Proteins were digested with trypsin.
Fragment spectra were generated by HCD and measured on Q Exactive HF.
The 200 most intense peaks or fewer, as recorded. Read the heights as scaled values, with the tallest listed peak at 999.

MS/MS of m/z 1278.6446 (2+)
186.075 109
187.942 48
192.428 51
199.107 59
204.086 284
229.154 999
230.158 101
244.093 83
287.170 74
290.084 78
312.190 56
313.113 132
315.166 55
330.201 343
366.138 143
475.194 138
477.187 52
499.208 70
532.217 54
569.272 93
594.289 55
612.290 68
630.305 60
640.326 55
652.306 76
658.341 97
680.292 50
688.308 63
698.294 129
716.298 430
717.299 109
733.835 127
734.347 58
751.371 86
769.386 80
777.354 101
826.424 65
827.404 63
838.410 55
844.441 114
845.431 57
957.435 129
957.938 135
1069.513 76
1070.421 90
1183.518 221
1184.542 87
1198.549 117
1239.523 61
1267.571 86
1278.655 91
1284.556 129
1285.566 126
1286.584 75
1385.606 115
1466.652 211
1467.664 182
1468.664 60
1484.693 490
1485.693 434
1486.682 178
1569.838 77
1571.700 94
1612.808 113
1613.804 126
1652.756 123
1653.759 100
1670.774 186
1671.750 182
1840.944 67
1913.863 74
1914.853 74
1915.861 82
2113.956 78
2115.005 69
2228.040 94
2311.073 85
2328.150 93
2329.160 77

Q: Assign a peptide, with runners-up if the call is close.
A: SGGIC[Carbamidomethyl]GPSPPC[Carbamidomethyl]ITTVSVNESLLTPL (confidence 99%)

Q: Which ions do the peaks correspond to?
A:
internal-TP: 199.107
y2: 229.154
y2 iso1: 230.158
internal-NE: 244.093
a4: 287.170
y3-H2O: 312.190
b4: 315.166
y3: 330.201
b5: 475.194
b6: 532.217
internal-PPC[Carbamidomethyl]IT: 569.272
internal-PSPPC[Carbamidomethyl]I: 652.306
a8: 688.308
b8-H2O: 698.294
b8: 716.298
b8 iso1: 717.299
b11: 1070.421
b12: 1183.518
b13: 1284.556
b13 iso1: 1285.566
b14: 1385.606
b15-H2O: 1466.652
b15-H2O iso1: 1467.664
b15-H2O iso2: 1468.664
b15: 1484.693
b15 iso1: 1485.693
b16: 1571.700
b17-H2O: 1652.756
b17-H2O iso1: 1653.759
b17: 1670.774
y17: 1840.944
b19: 1913.863
b19 iso1: 1914.853
b19 iso2: 1915.861
b21: 2113.956
b23-NH3: 2311.073
b23: 2328.150
b23 iso1: 2329.160

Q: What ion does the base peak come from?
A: m/z 229.154 is identified as y2, representing the last 2 residues (PL), charge 1+.

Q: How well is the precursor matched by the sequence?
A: Referenced to the computed m/z of 1278.6378, the error is +5.3 ppm.

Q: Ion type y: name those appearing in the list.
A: y2, y3 and y17.